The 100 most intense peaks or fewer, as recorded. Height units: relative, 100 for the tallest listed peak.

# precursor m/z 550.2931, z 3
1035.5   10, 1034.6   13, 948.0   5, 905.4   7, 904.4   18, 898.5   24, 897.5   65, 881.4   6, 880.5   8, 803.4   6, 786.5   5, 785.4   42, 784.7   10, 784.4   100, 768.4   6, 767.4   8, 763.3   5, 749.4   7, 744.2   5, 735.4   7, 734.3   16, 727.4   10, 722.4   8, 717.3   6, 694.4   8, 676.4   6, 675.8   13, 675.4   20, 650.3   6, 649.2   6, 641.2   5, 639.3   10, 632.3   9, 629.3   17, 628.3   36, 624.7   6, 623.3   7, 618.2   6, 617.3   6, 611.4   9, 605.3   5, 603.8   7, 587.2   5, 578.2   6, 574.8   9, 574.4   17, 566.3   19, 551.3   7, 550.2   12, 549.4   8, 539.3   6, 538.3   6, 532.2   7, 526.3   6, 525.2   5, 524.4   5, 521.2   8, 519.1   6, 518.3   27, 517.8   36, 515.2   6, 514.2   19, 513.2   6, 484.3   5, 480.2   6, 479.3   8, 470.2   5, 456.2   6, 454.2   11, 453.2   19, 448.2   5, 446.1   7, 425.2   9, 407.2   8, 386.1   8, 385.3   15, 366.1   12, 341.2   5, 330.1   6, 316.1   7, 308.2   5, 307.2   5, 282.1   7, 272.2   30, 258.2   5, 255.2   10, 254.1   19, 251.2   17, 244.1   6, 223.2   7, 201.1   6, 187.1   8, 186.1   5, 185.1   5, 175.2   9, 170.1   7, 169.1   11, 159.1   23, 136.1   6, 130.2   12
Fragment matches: 175.2 (y1 +R); 272.2 (y2 +P); 385.3 (y3 +I); 514.2 (y4 +E); 628.3 (y5 +N); 727.4 (y6 +V); 784.4 (y7 +G); 897.5 (y8 +L); 1034.6 (y9 +H); 517.8 (y9(2+)); 574.4 (y10(2+) +I); 675.4 (y12(2+) +SD); 187.1 (b2 +EG); 254.1 (y2-18); 611.4 (y5-17); 169.1 (b2-18); 282.1 (b3-18); 734.3 (b7-18); 904.4 (b9-18); 159.1 (a2); 515.2 (y4 13C); 629.3 (y5 13C); 735.4 (b7-18 13C); 898.5 (y8 13C); 905.4 (b9-18 13C); 1035.5 (y9 13C)
Assignment: EGISDIHLGVNEIPR [99%]
Elemental formula: C71H117N21O24 | Calculated mass: 1647.8580 Da | Matched intensity: 48% | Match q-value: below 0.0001 | From protein: Twitching motility protein (Tery_4672, Q10VT4) | Residues: 91-105 | Taxon: Trichodesmium erythraeum

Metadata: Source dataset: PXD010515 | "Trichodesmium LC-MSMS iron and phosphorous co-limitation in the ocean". Source organism: Trichodesmium erythraeum IMS101. Sample conditions: strain: IMS101. The peptides come from proteins digested with trypsin. MS/MS acquired on Orbitrap Fusion. Fragments were measured at unit resolution, so match them within 0.5 m/z.